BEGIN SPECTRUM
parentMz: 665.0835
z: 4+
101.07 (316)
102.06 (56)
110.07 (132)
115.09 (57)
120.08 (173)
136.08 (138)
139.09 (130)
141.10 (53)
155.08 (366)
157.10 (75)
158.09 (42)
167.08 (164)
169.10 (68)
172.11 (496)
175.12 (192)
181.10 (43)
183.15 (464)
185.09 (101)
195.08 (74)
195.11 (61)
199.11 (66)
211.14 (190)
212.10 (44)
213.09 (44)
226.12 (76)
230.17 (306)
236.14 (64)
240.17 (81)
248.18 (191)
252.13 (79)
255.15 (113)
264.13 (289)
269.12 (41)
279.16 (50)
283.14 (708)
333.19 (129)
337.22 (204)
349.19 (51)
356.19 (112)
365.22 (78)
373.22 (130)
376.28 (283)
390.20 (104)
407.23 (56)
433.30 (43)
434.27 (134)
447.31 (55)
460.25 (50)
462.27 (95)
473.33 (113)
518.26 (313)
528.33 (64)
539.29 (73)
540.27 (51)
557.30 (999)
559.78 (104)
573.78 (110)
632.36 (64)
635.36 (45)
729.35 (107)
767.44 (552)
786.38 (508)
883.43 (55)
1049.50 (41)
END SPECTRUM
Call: no confident match

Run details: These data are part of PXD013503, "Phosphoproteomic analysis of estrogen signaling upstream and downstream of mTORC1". organism=Homo sapiens. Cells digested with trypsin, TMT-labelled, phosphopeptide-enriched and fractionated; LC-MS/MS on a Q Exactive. Sample details: strain: MCF-7; material: cells; mixed conditions: estrogen; estrogen plus rapamycin. Which instrument? Q Exactive.